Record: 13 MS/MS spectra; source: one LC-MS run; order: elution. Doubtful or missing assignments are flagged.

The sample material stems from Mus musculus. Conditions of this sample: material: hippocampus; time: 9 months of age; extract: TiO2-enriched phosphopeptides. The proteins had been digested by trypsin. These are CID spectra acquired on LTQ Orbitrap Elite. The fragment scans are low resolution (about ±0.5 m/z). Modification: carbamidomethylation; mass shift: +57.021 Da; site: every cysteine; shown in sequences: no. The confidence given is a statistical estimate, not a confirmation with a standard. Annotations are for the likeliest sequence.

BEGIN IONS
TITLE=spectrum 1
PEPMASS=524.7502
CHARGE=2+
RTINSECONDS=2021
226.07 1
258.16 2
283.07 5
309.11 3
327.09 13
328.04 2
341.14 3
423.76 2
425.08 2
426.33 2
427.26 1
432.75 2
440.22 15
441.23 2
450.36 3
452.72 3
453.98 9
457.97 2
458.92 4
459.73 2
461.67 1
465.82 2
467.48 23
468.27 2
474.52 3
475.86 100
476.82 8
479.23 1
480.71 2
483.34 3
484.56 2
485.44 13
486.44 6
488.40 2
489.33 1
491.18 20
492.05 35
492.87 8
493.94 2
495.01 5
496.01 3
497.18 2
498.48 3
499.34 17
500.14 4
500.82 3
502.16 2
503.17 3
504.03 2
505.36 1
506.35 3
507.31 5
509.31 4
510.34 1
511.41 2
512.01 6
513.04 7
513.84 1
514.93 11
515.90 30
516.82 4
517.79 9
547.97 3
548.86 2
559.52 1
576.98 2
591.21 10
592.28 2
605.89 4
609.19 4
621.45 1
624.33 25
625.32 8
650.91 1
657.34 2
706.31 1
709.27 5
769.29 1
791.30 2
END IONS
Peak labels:
y_4: 440.22
y_6: 624.33
b_3: 425.08
b_5: 609.19
y_5-H2O: 509.31
b_3-H3PO4: 327.09
b_5-H3PO4: 511.41
b_5-H2O: 591.21
precursor-H3PO4²⁺: 475.86
precursor-H2O²⁺: 515.90
y_4 13C: 441.23
y_6 13C: 625.32
Ranked matches: {"RTS(ph)PSPPAR": "95%"}
Molecular formula: C40H70N15O16P
Matched intensity: 42%
Cleavages seen: 2 of 8
Measured neutral mass: 1047.486 Da

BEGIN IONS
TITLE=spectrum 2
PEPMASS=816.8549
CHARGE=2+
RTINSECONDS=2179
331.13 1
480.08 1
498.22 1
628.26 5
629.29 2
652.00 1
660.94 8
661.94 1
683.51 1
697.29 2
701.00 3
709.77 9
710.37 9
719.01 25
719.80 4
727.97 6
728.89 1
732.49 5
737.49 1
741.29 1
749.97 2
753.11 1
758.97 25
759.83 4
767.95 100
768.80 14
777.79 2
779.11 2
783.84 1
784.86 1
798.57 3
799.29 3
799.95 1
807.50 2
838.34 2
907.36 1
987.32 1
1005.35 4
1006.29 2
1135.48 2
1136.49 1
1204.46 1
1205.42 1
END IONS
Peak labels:
y_8: 1005.35
y_12²⁺: 709.77
b_6: 628.26
y_8-H3PO4: 907.36
y_12-H3PO4²⁺: 660.94
b_7-H3PO4: 697.29
b_11-H3PO4: 1204.46
precursor-H3PO4²⁺: 767.95
b_6 13C: 629.29
y_8 13C: 1006.29
b_11-H3PO4 13C: 1205.42
Ranked matches: {"VDGKLDS(ph)PSRS(ph)PSK": "75%", "VDGKLDS(ph)PS(ph)RSPSK": "10%"}
Measured neutral mass: 1631.695 Da

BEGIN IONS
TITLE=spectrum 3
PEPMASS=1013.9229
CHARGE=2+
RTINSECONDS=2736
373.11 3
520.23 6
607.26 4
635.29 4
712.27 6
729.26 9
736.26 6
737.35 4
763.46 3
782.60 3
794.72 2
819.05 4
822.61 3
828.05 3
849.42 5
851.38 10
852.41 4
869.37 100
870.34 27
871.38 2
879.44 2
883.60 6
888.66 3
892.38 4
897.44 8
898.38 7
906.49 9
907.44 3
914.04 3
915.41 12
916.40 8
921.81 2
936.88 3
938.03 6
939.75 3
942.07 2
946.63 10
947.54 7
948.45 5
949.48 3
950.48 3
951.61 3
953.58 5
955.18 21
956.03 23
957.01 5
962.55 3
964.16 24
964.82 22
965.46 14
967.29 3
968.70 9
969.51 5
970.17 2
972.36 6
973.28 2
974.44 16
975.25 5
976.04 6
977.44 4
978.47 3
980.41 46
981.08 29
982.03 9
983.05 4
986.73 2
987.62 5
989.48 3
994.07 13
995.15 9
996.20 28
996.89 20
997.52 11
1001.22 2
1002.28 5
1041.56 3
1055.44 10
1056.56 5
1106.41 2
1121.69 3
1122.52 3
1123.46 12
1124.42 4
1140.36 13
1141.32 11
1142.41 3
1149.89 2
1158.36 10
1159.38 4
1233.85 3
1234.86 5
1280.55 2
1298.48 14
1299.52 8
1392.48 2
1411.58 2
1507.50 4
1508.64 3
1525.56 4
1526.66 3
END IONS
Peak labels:
y_5: 520.23
y_6: 635.29
y_8: 869.37
y_10: 1055.44
y_11: 1298.48
y_12: 1411.58
y_13: 1525.56
y_15²⁺: 892.38
b_3: 373.11
b_6: 729.26
b_7: 972.36
b_9: 1158.36
b_11: 1392.48
b_12: 1507.50
y_8-H2O: 851.38
y_11-H2O: 1280.55
b_6-NH3: 712.27
b_7-NH3: 955.18
b_9-H2O: 1140.36
y_8 13C: 870.34
b_7 13C: 973.28
y_10 13C: 1056.56
b_9 13C: 1159.38
y_11 13C: 1299.52
y_13 13C: 1526.66
Ranked matches: {"NEEENIY(ph)SVPHDSTQGK": "99%"}
Molecular formula: C81H124N23O36P
Matched intensity: 34%
Cleavages seen: 9 of 16
Measured neutral mass: 2025.831 Da

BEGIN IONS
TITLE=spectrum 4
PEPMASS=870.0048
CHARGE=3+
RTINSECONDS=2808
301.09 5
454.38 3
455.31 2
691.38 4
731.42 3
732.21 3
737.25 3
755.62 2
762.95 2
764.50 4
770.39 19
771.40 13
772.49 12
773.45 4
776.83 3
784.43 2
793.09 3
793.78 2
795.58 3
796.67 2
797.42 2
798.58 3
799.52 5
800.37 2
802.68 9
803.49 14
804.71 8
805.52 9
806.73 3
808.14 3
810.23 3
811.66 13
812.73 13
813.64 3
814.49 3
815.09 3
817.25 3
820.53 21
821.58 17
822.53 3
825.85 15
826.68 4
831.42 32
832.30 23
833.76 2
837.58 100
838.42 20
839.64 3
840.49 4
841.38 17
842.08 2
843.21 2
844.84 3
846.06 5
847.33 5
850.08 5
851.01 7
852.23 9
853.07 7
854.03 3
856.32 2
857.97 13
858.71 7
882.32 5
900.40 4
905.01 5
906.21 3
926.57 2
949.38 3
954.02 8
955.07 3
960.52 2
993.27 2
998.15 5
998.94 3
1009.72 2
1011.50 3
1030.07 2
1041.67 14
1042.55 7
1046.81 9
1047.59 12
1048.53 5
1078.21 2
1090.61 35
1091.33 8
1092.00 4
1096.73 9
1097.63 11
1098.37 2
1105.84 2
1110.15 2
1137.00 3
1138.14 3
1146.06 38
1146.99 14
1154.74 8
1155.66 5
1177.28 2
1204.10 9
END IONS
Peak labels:
y_4: 454.38
y_17²⁺: 1046.81
y_18²⁺: 1090.61
y_20²⁺: 1204.10
b_3: 301.09
b_15²⁺: 852.23
y_18-H3PO4²⁺: 1041.67
b_15-H3PO4²⁺: 802.68
y_19³⁺ or y_20-H3PO4³⁺: 770.39
precursor-H3PO4³⁺: 837.58
Ranked matches: {"NSVQSGESDS(ph)DEEEES(ph)REPPIK": "40%", "NSVQSGES(ph)DS(ph)DEEEESREPPIK": "30%", "NSVQSGES(ph)DSDEEEES(ph)REPPIK": "20%"}
Measured neutral mass: 2606.993 Da

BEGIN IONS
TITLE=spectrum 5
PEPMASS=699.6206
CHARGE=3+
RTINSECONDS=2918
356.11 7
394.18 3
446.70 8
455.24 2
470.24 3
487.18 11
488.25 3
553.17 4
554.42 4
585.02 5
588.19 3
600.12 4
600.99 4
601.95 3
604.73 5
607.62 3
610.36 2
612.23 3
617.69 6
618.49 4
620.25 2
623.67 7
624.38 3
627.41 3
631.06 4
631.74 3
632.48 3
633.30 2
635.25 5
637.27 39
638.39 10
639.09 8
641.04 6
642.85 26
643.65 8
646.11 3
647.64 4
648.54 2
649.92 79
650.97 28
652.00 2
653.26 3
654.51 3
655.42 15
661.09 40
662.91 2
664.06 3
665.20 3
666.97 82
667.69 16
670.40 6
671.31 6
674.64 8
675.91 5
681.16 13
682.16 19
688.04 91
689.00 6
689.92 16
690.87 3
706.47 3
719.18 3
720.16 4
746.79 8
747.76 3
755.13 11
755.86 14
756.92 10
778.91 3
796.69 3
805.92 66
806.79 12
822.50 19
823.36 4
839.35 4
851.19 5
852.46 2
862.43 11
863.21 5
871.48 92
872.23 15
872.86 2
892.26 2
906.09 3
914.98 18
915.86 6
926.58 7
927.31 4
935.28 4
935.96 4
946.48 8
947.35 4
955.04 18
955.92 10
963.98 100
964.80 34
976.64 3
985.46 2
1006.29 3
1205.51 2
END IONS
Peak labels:
y_7: 892.26
y_13²⁺: 755.13
y_14²⁺: 805.92
y_15²⁺: 871.48
y_17²⁺: 963.98
b_4: 356.11
b_5: 487.18
b_6: 588.19
b_12: 1205.51
y_15-H3PO4²⁺: 822.50
y_15-H2O²⁺: 862.43
y_17-H3PO4²⁺: 914.98
y_17-H2O²⁺: 955.04
precursor-H3PO4³⁺: 666.97
b_5 13C: 488.25
Ranked matches: {"GLGQMTTNADTDGDS(ph)YKDK": "98%"}
Molecular formula: C81H130N23O38PS
Matched intensity: 37%
Cleavages seen: 5 of 18
Measured neutral mass: 2095.840 Da

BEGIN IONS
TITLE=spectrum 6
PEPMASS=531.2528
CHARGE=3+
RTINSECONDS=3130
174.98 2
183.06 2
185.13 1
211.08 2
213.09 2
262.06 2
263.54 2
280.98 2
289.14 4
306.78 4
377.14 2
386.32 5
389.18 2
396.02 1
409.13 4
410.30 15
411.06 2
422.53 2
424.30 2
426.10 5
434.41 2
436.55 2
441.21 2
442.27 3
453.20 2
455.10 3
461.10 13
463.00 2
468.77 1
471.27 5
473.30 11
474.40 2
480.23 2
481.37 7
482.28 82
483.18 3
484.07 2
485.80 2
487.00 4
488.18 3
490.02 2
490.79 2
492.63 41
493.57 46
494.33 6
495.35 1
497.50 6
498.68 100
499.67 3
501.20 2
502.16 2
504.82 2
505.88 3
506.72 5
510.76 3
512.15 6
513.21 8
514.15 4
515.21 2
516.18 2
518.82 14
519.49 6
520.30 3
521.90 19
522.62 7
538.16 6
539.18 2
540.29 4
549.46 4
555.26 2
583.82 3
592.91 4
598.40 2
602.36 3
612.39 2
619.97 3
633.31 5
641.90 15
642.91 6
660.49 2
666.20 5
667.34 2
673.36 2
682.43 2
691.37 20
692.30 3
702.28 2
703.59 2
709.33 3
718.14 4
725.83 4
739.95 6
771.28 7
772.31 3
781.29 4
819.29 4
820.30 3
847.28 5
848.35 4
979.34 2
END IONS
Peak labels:
y_8²⁺: 471.27
y_11²⁺: 641.90
y_12²⁺: 691.37
y_13²⁺: 739.95
y_13³⁺: 493.57
y_13-H3PO4³⁺ or y_12³⁺: 461.10
precursor-H3PO4³⁺: 498.68
Ranked matches: {"LPVSSS(ph)TSNLHVDR": "55%", "LPVSS(ph)STSNLHVDR": "25%", "LPVSSSTS(ph)NLHVDR": "10%", "LPVS(ph)SSTSNLHVDR": "5%"}
Measured neutral mass: 1590.737 Da

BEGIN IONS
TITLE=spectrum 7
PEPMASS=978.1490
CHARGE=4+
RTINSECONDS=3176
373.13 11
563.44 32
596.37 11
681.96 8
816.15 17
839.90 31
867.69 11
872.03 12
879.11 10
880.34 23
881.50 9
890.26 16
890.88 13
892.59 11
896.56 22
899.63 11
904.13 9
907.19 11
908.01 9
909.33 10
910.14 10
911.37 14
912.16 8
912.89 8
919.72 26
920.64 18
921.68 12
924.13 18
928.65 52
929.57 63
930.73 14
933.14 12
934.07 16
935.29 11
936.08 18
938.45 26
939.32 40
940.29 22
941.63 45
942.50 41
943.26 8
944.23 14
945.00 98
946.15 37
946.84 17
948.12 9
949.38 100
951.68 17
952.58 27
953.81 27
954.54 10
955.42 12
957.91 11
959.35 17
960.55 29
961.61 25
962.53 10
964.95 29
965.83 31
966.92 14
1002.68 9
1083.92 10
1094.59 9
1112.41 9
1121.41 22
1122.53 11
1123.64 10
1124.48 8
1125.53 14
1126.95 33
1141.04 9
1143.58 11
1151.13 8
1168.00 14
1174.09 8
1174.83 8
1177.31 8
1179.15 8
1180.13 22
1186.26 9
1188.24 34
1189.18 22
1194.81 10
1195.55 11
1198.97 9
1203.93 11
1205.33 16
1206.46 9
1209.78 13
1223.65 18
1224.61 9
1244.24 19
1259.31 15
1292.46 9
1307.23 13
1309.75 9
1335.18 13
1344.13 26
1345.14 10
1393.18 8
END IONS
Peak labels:
y_3: 373.13
y_11: 1125.53
y_11²⁺: 563.44
y_12: 1292.46
b_22²⁺: 1188.24
b_23²⁺: 1223.65
b_25²⁺: 1309.75
y_27-H3PO4³⁺: 928.65
b_22-H2O²⁺: 1179.15
b_26-H3PO4²⁺: 1344.13
precursor-H3PO4⁴⁺: 953.81
Ranked matches: {"EAQGQEGEEAEEGEEKEEEEGAAATS(ph)PPAEEAASPEK": "80%", "EAQGQEGEEAEEGEEKEEEEGAAATSPPAEEAAS(ph)PEK": "10%"}
Measured neutral mass: 3908.567 Da

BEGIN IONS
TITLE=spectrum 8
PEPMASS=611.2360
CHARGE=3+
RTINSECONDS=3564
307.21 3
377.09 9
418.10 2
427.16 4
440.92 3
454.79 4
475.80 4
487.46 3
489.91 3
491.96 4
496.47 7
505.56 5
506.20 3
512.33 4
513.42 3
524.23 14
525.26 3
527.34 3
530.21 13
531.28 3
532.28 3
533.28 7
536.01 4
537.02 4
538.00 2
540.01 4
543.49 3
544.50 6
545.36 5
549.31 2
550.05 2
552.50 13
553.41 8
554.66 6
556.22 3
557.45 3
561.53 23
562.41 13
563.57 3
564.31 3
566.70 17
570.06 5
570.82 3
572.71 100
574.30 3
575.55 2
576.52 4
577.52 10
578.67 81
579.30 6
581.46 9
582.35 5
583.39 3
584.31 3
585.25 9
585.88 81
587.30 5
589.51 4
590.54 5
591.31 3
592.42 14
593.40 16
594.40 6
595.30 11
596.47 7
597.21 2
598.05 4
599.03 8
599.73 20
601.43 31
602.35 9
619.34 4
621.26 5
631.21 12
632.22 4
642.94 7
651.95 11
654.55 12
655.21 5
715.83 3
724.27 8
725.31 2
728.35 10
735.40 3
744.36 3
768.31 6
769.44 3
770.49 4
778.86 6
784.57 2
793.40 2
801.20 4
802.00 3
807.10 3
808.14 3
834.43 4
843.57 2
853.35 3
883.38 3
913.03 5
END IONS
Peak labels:
y_3: 377.09
y_4: 524.23
y_5: 595.30
y_6: 724.27
y_7: 853.35
y_10²⁺: 599.73
b_11²⁺: 654.55
b_12²⁺: 728.35
precursor-H3PO4³⁺: 578.67
y_4 13C: 525.26
y_6 13C: 725.31
Ranked matches: {"VVS(ph)S(ph)TSEEEEAFTEK": "60%", "VVS(ph)ST(ph)SEEEEAFTEK": "15%", "VVSS(ph)T(ph)SEEEEAFTEK": "10%", "VVS(ph)STS(ph)EEEEAFTEK": "5%"}
Measured neutral mass: 1830.686 Da

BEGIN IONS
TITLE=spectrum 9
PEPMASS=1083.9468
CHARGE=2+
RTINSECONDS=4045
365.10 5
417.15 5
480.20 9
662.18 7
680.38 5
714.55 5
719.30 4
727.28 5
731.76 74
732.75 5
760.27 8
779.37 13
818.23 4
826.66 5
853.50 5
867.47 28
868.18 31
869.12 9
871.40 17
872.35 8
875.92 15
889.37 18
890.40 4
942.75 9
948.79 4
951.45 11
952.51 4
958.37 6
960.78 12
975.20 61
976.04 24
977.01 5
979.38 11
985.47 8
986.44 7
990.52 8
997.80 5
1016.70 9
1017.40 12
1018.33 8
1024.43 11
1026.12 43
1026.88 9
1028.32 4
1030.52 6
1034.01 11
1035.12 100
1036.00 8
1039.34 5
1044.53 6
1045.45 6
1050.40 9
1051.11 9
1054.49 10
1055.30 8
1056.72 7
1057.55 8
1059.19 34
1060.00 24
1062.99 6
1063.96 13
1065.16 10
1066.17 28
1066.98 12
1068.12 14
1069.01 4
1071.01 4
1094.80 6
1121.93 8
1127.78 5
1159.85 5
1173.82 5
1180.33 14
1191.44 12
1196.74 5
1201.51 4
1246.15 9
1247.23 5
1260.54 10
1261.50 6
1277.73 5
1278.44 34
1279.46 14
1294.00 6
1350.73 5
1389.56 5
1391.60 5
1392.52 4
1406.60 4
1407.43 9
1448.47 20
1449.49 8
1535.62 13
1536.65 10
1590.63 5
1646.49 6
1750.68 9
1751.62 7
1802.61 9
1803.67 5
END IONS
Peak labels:
y_3: 365.10
y_4: 480.20
y_6: 680.38
y_8: 990.52
y_10: 1191.44
y_11: 1278.44
y_12: 1391.60
y_13: 1448.47
y_14: 1535.62
y_16: 1750.68
y_16²⁺: 875.92
b_4: 417.15
b_7: 719.30
b_9: 889.37
b_17: 1802.61
y_6-H2O: 662.18
y_9-H3PO4: 979.38
y_13-H3PO4: 1350.73
b_9-H2O: 871.40
b_10-H2O: 958.37
b_13-H3PO4: 1260.54
b_14-H3PO4: 1389.56
precursor-H3PO4²⁺: 1035.12
b_9 13C: 890.40
y_11 13C: 1279.46
y_12 13C: 1392.52
y_13 13C: 1449.49
y_14 13C: 1536.65
y_16 13C: 1751.62
b_17 13C: 1803.67
Ranked matches: {"GDMISQSGLSNST(ph)ESLDSMK": "50%", "GDMISQSGLSNS(ph)TESLDSMK": "35%", "GDMISQSGLSNSTES(ph)LDSMK": "10%"}
Measured neutral mass: 2165.879 Da

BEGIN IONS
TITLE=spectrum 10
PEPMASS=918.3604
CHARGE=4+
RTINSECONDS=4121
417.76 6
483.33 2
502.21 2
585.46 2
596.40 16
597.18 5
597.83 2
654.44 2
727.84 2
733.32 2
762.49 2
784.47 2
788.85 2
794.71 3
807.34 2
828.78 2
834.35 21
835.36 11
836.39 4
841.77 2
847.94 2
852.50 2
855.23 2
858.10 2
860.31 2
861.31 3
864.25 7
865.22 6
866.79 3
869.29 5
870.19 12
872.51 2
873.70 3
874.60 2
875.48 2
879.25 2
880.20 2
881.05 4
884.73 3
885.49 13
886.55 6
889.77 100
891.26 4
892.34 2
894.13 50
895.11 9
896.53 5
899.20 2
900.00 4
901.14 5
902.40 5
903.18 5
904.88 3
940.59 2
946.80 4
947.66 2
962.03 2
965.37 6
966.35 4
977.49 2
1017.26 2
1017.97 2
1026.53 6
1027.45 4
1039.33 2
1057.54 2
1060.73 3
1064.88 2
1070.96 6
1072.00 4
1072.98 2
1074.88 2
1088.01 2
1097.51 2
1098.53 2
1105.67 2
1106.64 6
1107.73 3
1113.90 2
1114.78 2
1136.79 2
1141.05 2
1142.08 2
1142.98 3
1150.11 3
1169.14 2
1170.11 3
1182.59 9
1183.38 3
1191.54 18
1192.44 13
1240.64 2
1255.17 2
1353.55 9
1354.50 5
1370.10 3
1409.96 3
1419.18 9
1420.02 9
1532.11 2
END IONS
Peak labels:
y_7: 834.35
y_8: 965.37
y_10: 1191.54
y_10²⁺: 596.40
y_19²⁺: 1142.08
b_20²⁺: 1026.53
b_25²⁺: 1353.55
b_26²⁺: 1419.18
b_21-H3PO4²⁺: 1057.54
b_26-H3PO4²⁺: 1370.10
precursor-H3PO4⁴⁺: 894.13
y_8 13C: 966.35
y_10 13C: 1192.44
Ranked matches: {"GPSSQEDESGGLEDS(ph)PDRGACST(ph)PEMPQFESVK": "20%", "GPSSQEDESGGLEDS(ph)PDRGACS(ph)TPEMPQFESVK": "15%", "GPSS(ph)QEDESGGLEDS(ph)PDRGACSTPEMPQFESVK": "10%", "GPS(ph)SQEDESGGLEDS(ph)PDRGACSTPEMPQFESVK": "10%"}
Measured neutral mass: 3669.412 Da

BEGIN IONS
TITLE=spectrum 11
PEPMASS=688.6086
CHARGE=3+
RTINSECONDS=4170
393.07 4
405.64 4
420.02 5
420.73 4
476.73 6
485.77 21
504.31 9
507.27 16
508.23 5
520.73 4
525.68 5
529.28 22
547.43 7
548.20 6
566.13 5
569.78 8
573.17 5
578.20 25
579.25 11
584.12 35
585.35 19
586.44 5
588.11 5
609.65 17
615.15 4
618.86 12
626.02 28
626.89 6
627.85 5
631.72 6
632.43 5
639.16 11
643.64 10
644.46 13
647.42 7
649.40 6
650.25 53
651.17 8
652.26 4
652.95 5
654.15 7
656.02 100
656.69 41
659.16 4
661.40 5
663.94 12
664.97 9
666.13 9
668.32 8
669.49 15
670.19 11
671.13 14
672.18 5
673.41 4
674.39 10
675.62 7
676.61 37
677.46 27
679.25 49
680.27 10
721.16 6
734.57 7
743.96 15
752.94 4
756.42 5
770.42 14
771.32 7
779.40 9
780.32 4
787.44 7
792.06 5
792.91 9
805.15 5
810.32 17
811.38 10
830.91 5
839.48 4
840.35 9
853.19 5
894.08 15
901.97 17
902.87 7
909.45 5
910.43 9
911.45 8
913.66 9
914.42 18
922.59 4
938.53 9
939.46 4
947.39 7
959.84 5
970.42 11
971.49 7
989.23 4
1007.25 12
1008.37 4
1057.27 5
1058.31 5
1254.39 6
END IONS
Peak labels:
y_3: 393.07
y_4: 507.27
y_5: 578.20
y_6: 679.25
y_7: 810.32
y_8: 970.42
y_8²⁺: 485.77
y_9: 1057.27
y_9²⁺: 529.28
y_13²⁺: 756.42
y_16²⁺: 947.39
b_9: 1007.25
b_9²⁺: 504.31
b_11: 1254.39
b_13²⁺: 743.96
b_14²⁺: 779.40
b_16²⁺: 901.97
b_6-H3PO4: 584.12
b_9-H3PO4: 909.45
b_11-H2O²⁺: 618.86
b_12-H3PO4²⁺: 644.46
b_14-H2O²⁺: 770.42
b_17-H3PO4²⁺: 910.43
precursor-H3PO4³⁺: 656.02
y_4 13C: 508.23
y_5 13C: 579.25
y_6 13C: 680.27
y_7 13C: 811.38
y_8 13C: 971.49
b_9 13C: 1008.37
Ranked matches: {"GISQS(ph)EPDLSCMTANMDK": "55%", "GIS(ph)QSEPDLSCMTANMDK": "45%"}
Measured neutral mass: 2062.804 Da

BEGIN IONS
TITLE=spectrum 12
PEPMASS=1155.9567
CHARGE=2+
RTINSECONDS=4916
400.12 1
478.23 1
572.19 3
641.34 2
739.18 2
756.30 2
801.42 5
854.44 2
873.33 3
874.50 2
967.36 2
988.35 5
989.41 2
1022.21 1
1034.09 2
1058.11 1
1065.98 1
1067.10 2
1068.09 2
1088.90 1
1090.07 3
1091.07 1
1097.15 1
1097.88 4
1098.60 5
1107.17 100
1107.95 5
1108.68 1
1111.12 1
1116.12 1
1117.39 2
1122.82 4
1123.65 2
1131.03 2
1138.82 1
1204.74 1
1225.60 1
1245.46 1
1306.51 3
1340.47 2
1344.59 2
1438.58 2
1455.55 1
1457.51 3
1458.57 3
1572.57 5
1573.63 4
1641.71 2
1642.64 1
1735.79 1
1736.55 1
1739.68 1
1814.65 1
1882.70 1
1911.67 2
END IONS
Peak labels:
y_5: 739.18
y_7: 967.36
y_11: 1438.58
b_6: 572.19
b_8: 873.33
b_9: 988.35
b_11: 1245.46
b_12: 1344.59
b_13: 1457.51
b_14: 1572.57
y_4-H3PO4: 478.23
y_5-H3PO4: 641.34
y_6-H3PO4: 756.30
y_10-H3PO4: 1225.60
y_10-NH3: 1306.51
y_11-H3PO4: 1340.47
y_12-H3PO4: 1455.55
y_13-H3PO4: 1641.71
precursor-H3PO4²⁺: 1107.17
b_8 13C: 874.50
b_9 13C: 989.41
b_13 13C: 1458.57
b_14 13C: 1573.63
y_13-H3PO4 13C: 1642.64
Ranked matches: {"GRADGDWDDQEVLDYFS(ph)DK": "99%"}
Molecular formula: C96H136N25O40P
Matched intensity: 71%
Cleavages seen: 7 of 18
Measured neutral mass: 2309.899 Da

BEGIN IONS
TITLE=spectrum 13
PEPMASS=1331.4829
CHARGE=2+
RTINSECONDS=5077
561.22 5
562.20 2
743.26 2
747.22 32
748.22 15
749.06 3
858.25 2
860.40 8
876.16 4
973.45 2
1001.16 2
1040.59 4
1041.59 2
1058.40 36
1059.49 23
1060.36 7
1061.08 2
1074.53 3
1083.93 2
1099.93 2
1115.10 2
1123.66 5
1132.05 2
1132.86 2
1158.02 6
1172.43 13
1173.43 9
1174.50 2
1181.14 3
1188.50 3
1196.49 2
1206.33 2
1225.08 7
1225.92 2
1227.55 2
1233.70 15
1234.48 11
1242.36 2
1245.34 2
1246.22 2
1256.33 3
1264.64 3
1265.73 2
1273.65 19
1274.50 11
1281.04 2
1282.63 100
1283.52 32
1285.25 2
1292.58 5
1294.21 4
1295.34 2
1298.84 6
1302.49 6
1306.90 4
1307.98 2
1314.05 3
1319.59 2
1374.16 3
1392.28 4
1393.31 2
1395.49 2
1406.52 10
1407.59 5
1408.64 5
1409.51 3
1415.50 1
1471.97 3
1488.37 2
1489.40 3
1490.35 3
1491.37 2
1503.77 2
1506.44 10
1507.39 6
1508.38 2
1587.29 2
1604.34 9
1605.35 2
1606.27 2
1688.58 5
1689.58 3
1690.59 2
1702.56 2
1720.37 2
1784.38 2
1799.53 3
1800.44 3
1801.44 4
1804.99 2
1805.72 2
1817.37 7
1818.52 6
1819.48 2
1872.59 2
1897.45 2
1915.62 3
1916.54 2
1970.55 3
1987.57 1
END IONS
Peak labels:
y_4: 561.22
y_5: 747.22
y_6: 860.40
y_8: 1058.40
y_9: 1172.43
y_10: 1319.59
y_11: 1406.52
y_13: 1688.58
y_15: 1970.55
b_10: 1256.33
b_13: 1604.34
b_16: 1915.62
y_10-NH3: 1302.49
y_15-H3PO4: 1872.59
y_17-H3PO4²⁺: 1074.53
y_19-H3PO4²⁺: 1196.49
b_8-H3PO4: 876.16
b_12-H3PO4: 1392.28
b_13-H3PO4: 1506.44
precursor-H3PO4²⁺: 1282.63
y_4 13C: 562.20
y_5 13C: 748.22
y_8 13C: 1059.49
y_9 13C: 1173.43
b_12-H3PO4 13C: 1393.31
y_11 13C: 1407.59
b_13-H3PO4 13C: 1507.39
b_13 13C: 1605.35
y_13 13C: 1689.58
b_16 13C: 1916.54
Ranked matches: {"GDEDFQS(ph)DS(ph)DSFNPTLWEEQR": "90%", "GDEDFQS(ph)DSDS(ph)FNPTLWEEQR": "5%"}
Molecular formula: C106H150N28O49P2
Matched intensity: 55%
Cleavages seen: 9 of 20
Measured neutral mass: 2660.951 Da